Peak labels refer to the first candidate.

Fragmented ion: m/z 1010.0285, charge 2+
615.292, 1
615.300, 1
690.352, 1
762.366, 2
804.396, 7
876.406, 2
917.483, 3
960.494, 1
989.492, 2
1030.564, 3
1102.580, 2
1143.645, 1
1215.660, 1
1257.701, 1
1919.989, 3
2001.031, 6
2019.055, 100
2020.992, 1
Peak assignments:
690.352 y6
804.396 y7 +N
917.483 y8 +I
1030.564 y9 +L
1143.645 y10 +I
1257.701 y11 +N
1919.989 y17
960.494 y17(2+)
615.300 b6
762.366 b7 +F
876.406 b8 +N
989.492 b9 +I
1102.580 b10 +L
1215.660 b11 +I
2019.055 precursor
Matches:
1. VPTSTEFNILINNNTVSR, good, 90%
Error: -0.4 ppm; Bond coverage: 8 of 17; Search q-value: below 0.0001; Protein match: Fibrobacter succinogenes major paralogous domain-containing protein (D1632_15985, A0A3M7L8I5); Neutral mass: 2018.042 Da; Stretches of unproven order: P2-E6, N13-R18

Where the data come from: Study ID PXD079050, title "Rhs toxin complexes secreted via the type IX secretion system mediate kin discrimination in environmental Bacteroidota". Taxonomy: Chryseobacterium nematophagum. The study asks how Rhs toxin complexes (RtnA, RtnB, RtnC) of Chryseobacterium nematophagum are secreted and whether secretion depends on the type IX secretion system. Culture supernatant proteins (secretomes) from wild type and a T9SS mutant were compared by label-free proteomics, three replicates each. Conditions of this sample: material: culture supernatant (secreted proteins); genotype: wild type; time: overnight culture; extract: TCA precipitation. The digest was prepared with trypsin. The peptides were measured on timsTOF HT.